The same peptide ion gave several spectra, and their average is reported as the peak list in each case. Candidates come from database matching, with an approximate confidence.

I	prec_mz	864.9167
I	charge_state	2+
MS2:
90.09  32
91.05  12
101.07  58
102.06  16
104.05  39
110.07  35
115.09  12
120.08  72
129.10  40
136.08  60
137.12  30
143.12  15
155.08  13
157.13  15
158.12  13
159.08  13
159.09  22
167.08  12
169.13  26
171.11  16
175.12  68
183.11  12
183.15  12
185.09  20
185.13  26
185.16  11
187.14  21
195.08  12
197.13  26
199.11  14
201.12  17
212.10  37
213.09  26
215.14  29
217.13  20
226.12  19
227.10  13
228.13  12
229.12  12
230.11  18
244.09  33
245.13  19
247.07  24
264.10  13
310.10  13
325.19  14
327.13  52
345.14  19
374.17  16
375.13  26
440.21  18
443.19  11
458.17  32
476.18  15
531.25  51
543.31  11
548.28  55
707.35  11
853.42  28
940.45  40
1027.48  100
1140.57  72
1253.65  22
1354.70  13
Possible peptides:
#1 MN[Deamidated]QTLLSSFGTPFER (0.99)
Modifications: deamidation on N2; Bonds covered: 9 of 14; From protein: 3,4-dihydroxy-2-butanone 4-phosphate synthase (ribB, P0A7J0); Location: 1-15; Order not fixed by the main ion series: M1-N2, F9-T11, P12-E14
Assigned peaks: 101.07 is immonium Q; 102.06 is immonium E; 104.05 is immonium M; 120.08 is immonium F; 175.12 is y1; 247.07 is b2; 327.13 is internal-N[Deamidated]QT-H2O; 345.14 is internal-N[Deamidated]QT; 374.17 is internal-PFE; 375.13 is b3; 458.17 is b4-H2O; 476.18 is b4; 531.25 is y4-NH3; 548.28 is y4; 853.42 is y7; 940.45 is y8; 1027.48 is y9; 1140.57 is y10; 1253.65 is y11; 1354.70 is y12

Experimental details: The sample was obtained from Escherichia coli. The fragmentation method was HCD.